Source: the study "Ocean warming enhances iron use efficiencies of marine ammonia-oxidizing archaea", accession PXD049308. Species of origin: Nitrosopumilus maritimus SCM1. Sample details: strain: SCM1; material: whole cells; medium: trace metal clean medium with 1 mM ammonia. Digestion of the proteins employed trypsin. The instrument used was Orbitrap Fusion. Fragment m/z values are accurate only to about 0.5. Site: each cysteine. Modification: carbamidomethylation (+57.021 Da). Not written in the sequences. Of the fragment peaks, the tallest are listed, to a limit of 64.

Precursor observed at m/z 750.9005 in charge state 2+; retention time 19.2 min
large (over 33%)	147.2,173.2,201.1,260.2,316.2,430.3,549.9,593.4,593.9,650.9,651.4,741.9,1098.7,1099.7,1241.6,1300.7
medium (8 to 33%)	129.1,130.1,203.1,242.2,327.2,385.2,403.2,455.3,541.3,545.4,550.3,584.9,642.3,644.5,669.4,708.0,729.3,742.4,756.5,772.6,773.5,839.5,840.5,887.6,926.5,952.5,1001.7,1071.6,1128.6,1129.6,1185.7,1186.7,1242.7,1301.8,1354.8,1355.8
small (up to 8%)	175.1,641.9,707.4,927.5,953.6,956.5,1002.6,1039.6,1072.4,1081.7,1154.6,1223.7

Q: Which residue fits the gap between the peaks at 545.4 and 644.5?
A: Measured gap 99.1 versus residue mass 99.1: a match to valine (V).

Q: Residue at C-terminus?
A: Lysine (K)

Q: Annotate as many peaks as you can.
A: 147.2 y1, 260.2 y2, 430.3 y4, 545.4 y5, 644.5 y6, 772.6 y7, 887.6 y8, 1001.7 y9, 1098.7 y10, 549.9 y10(2+), 1185.7 y11, 593.4 y11(2+), 1300.7 y12, 650.9 y12(2+), 707.4 y13(2+), 201.1 b2, 316.2 b3, 403.2 b4, 729.3 b7, 956.5 b9, 1071.6 b10, 1128.6 b11, 1241.6 b12, 1354.8 b13, 129.1 y1-H2O, 242.2 y2-H2O, 1081.7 y10-NH3, 641.9 y12-H2O(2+), 385.2 b4-H2O, 839.5 b8-H2O, 1223.7 b12-H2O, 173.2 a2, 741.9 prec-H2O(2+), 1002.6 y9 iso1, 1099.7 y10 iso1, 1129.6 b11 iso1, 1186.7 y11 iso1, 1242.7 b12 iso1, 1301.8 y12 iso1, 1355.8 b13 iso1

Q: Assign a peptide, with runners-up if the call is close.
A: SLDSPNDKVDGILK
Certainty: very strong, 99%

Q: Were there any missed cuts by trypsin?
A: Count: 1. Location: after K8.

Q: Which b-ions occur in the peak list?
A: b2, b3, b4, b7, b9, b10, b11, b12 and b13.

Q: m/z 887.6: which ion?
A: The ion observed at m/z 887.6 is y8. It represents the last 8 residues (DKVDGILK), charge 1+.